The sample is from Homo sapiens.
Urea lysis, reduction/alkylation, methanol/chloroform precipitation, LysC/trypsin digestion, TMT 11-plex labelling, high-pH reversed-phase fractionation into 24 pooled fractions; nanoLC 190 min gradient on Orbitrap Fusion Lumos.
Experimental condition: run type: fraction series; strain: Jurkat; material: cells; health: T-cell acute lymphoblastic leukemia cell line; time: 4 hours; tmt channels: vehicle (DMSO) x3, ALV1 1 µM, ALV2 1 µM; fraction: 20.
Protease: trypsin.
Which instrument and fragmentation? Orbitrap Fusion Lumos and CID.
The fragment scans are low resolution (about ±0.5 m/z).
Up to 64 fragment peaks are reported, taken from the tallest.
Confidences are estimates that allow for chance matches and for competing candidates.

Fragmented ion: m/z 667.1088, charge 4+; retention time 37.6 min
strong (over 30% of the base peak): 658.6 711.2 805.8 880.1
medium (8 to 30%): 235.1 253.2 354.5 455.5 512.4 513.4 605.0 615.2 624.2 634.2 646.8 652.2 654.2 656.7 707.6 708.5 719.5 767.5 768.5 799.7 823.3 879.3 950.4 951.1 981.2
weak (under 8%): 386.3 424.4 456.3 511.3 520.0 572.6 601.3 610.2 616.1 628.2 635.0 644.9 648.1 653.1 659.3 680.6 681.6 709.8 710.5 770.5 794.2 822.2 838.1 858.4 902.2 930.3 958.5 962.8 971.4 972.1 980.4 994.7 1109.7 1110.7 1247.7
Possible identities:
- (+229.16)-GPGAPASPSASHPQGLDTTPK(+229.16)PH (99%)
Modified residues: a TMT 6/10/11-plex tag on the N-terminus and a TMT 6/10/11-plex tag on K21; Molecular formula: C111[13C]8H187N31[15N]2O36; Precursor error: +1.3 ppm; Explained intensity: 32%; Backbone bonds with an ion: 8 of 22; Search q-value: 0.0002; Stretches of unproven order: G1-A4, P5-A6, P8-S11, P13-D17, P20-K21, P22-H23
Labelled peaks: [(235.1, "y2-H2O+"), (253.2, "y2+"), (354.5, "y4++"), (455.5, "y6++"), (512.4, "b4+"), (513.4, "b4+ 13C"), (615.2, "b12-H2O++"), (624.2, "b12++"), (634.2, "y16+++"), (680.6, "b6+"), (707.6, "y4+"), (708.5, "y4+ 13C"), (710.5, "y11++"), (767.5, "b7+"), (879.3, "b17++"), (950.4, "y16++"), (1109.7, "b11+"), (1110.7, "b11+ 13C")]